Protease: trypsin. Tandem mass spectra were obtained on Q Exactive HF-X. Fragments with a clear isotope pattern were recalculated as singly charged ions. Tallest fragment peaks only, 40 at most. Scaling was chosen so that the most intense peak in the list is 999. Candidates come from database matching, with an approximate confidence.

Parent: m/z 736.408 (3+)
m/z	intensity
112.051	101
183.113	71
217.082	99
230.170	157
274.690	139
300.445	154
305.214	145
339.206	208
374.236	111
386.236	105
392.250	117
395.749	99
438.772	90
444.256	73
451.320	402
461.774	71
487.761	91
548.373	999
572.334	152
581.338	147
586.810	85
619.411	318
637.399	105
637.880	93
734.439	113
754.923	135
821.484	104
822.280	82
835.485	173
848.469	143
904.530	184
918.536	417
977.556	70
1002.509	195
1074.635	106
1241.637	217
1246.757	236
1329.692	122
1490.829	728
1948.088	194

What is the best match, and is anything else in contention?
(tmtpro)-RFS(ph)LNLGSITDAPK(tmtpro) 0.99

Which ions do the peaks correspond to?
{"internal TD": 217.082, "y2++": 274.690, "cleaved tag": 305.214, "b3-H3PO4++": 339.206, "b4-H3PO4++": 395.749, "y1": 451.320, "y2": 548.373, "b8-H3PO4++": 581.338, "b7++": 586.810, "y3": 619.411, "b9-H3PO4++": 637.880, "y4": 734.439, "y5": 835.485, "b5-H3PO4": 904.530, "b5": 1002.509, "b7-H3PO4": 1074.635, "b8-H2O": 1241.637, "b11-H3PO4": 1490.829}

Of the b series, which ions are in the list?
b5 and b7.